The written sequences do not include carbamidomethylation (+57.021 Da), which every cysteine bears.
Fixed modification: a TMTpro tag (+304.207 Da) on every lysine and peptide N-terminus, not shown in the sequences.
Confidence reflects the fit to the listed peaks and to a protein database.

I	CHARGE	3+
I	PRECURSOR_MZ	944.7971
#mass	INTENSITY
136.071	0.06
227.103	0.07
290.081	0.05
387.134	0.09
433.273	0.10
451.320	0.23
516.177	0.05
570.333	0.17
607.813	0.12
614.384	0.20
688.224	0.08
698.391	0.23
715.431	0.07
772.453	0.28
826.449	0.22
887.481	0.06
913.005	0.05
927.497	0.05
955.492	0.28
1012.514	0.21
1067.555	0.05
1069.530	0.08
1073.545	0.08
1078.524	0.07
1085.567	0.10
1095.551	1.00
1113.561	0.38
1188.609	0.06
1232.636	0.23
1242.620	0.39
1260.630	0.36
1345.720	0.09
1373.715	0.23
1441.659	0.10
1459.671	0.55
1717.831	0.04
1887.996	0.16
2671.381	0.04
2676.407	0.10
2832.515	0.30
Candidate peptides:
- QHQQEGTFIPECEGDGTYK 99%
Modified residues: only the fixed ones; Formula: C110[13C]14H188N28[15N]4O41S; Theoretical neutral mass: 2831.3682 Da; Backbone bonds with an ion: 15 of 18; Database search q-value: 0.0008; Order taken from the database: P10-C12, E13-G14
Matched peaks: 227.103 -> internal-PE; 290.081 -> internal-EC; 387.134 -> internal-PEC; 433.273 -> b1; 451.320 -> y1; 516.177 -> internal-PECE; 570.333 -> b2; 614.384 -> y2; 688.224 -> internal-PECEGD; 698.391 -> b3; 715.431 -> y3; 772.453 -> y4; 826.449 -> b4; 887.481 -> y5; 927.497 -> a5; 955.492 -> b5; 1012.514 -> b6; 1073.545 -> y7; 1085.567 -> a7; 1095.551 -> b7-H2O; 1113.561 -> b7; 1232.636 -> a8; 1242.620 -> b8-H2O; 1260.630 -> b8; 1345.720 -> a9; 1373.715 -> b9; 1441.659 -> y10-H2O; 1459.671 -> y10

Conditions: The sample comes from Python bivittatus. Sample conditions: material: heart ventricle tissue; mixed: pooled feeding timepoints (TMT multiplex). Peptides were generated by digestion with trypsin. Note that the instrument was Q Exactive HF-X. Fragment peaks have been charge-reduced to 1+ wherever their charge could be determined.